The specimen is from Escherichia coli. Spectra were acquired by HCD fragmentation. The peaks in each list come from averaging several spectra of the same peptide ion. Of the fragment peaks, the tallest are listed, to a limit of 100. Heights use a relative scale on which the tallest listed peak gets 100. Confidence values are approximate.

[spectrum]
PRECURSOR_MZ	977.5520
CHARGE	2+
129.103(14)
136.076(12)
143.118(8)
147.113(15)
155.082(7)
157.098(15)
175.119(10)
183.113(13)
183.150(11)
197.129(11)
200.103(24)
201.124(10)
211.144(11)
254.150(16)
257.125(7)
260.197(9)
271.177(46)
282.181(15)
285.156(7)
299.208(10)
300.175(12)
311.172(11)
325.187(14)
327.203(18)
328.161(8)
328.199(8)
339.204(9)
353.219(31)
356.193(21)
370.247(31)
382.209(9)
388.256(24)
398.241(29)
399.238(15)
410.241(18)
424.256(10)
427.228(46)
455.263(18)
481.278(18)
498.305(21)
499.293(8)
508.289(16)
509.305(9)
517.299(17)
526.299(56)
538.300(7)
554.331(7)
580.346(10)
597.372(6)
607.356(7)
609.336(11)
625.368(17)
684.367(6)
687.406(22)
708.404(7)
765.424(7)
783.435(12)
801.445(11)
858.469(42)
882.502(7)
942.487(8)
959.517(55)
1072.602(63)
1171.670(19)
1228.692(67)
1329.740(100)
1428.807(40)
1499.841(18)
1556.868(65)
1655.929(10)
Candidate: VGAAVGAVTGVLTGNGLEGAIK, secure, 99%
Molecular formula: C85H148N24O28
Calculated mass: 1953.0895 Da
Bond coverage: 17 of 21
Protein: UPF0757 protein YmgG (ymgG, Q7DFV3)
Protein positions: 77-98
Taxon: Escherichia coli
Ion assignments: 147.113 y1, 260.197 y2, 388.256 y4, 517.299 y5, 687.406 y7, 801.445 y8, 858.469 y9, 959.517 y10, 1072.602 y11, 1171.670 y12, 1228.692 y13, 1329.740 y14, 1428.807 y15, 1499.841 y16, 1556.868 y17, 1655.929 y18, 157.098 b2, 398.241 b5, 455.263 b6, 526.299 b7, 625.368 b8, 783.435 b10, 882.502 b11, 370.247 y4-H2O, 499.293 y5-H2O, 942.487 y10-NH3, 508.289 b7-H2O, 607.356 b8-H2O, 708.404 b9-H2O, 765.424 b10-H2O, 129.103 a2, 498.305 a7, 597.372 a8, 183.113 int. VT-H2O, 200.103 int. GAA, 201.124 int. VT, 285.156 int. NGL, 327.203 int. VGAV, 399.238 b5+i